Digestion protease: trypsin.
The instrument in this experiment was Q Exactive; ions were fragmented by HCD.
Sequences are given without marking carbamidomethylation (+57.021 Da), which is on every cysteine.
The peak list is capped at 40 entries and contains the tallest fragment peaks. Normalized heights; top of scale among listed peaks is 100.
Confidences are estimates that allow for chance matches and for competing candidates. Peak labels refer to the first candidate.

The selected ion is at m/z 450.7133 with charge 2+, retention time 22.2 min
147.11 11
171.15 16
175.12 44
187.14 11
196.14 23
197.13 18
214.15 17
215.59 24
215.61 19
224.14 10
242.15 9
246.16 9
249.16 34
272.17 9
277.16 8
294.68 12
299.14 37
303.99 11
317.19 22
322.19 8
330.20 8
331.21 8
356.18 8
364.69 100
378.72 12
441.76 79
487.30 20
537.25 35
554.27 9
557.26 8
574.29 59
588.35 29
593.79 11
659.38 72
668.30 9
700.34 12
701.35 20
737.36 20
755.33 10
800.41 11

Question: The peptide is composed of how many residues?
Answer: 7 residues long.

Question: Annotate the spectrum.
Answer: y1 +R at 175.12 | y3 +VG at 331.21 | y5 +NE at 574.29 | y6 +Y at 737.36 | y5-NH3 at 557.26 | a2 at 299.14

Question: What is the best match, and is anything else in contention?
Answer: YYNEVGR 98%